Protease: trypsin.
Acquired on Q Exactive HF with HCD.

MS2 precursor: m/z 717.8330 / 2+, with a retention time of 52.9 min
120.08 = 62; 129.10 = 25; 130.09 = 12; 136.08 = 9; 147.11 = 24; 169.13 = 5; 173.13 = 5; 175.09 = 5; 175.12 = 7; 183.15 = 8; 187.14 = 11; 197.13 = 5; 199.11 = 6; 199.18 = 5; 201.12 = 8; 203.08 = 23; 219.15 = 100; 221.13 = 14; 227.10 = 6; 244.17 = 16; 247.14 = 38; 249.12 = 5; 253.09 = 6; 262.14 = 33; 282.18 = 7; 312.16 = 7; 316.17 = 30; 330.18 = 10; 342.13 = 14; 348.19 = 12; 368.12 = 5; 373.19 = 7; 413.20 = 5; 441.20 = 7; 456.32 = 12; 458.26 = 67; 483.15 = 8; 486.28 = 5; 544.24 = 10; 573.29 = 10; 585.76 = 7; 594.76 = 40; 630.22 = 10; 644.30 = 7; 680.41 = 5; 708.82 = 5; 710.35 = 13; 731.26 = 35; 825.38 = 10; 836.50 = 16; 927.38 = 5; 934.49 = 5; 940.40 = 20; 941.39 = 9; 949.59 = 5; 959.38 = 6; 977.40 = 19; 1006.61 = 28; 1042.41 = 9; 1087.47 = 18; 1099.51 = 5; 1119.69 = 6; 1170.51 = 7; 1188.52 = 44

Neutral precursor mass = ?
By the relation M = (m/z − 1.00728) × 2, M is 1433.651 Da.

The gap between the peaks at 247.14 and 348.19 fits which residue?
The residue matching the gap of 101.05 is threonine (T), residue mass 101.05.

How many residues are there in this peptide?
12 residues.

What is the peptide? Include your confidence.
#1 FVTFDDHDPVDK [0.99]

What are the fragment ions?
- imm. F, 120.08
- y1-H2O, 129.10
- y1-NH3, 130.09
- y1, 147.11
- internal PV-CO, 169.13
- internal VT-CO, 173.13
- internal PV, 197.13
- internal VT, 201.12
- a2, 219.15
- internal TF-CO, 221.13
- b2, 247.14
- internal TF, 249.12
- internal DH, 253.09
- y2, 262.14
- internal DPV, 312.16
- b3-H2O, 330.18
- b3, 348.19
- internal DDH, 368.12
- y4, 458.26
- internal DDHD, 483.15
- y9(2+), 544.24
- y5, 573.29
- y10-H2O(2+), 585.76
- y10(2+), 594.76
- y11(2+), 644.30
- precursor-H2O(2+), 708.82
- y6, 710.35
- y7, 825.38
- y8, 940.40
- b8-H2O, 959.38
- b8, 977.40
- y9, 1087.47
- y10-H2O, 1170.51
- y10, 1188.52

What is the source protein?
Heterogeneous nuclear ribonucleoproteins A2/B1 (HNRNPA2B1, P22626), residues 157 to 168.

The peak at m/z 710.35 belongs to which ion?
m/z 710.35 is identified as y6, representing the last 6 residues (HDPVDK), charge 1+.

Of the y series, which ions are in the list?
y1, y2, y4, y5, y6, y7, y8, y9, y10 and y11.

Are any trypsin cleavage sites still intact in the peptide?
No, none.